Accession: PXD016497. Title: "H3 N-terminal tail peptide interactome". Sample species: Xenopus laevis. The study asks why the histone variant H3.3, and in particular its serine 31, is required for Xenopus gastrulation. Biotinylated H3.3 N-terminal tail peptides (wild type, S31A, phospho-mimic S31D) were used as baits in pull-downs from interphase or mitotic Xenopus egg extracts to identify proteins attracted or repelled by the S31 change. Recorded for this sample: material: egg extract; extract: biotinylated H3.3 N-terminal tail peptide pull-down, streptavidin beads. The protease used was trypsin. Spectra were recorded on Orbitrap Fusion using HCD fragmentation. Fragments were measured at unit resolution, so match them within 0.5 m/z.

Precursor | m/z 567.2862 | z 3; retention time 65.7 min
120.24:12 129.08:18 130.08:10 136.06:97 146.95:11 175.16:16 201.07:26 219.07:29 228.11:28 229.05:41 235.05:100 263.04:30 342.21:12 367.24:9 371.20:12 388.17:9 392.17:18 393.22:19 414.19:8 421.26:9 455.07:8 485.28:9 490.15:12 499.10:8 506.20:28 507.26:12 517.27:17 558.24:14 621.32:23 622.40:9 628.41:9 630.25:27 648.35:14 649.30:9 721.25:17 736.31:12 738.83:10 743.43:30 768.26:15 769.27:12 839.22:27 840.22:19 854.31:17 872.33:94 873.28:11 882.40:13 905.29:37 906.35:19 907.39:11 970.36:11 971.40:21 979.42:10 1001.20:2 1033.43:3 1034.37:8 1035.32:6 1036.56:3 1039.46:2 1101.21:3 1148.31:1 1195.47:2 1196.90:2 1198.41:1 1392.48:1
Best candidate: KVNESYPNFDLFAR
Chance of being right: 0.99
Runners-up: none in contention
Chemical formula: C78H114N20O23
Share of listed intensity explained: 33%
Backbone bonds with an ion: 10 of 13
Taxon: Xenopus laevis
Order not shown by the fragments: K1-V2, E4-S5, F12-A13
Identified fragments: {"y1": 175.16, "y3": 393.22, "y4": 506.20, "y5": 621.32, "y6": 768.26, "y7": 882.40, "y8": 979.42, "y8²⁺": 490.15, "b2": 228.11, "b3": 342.21, "b5": 558.24, "b6": 721.25, "y2-NH3": 229.05, "immonium F": 120.24, "immonium Y": 136.06, "y4 13C": 507.26, "y5 13C": 622.40}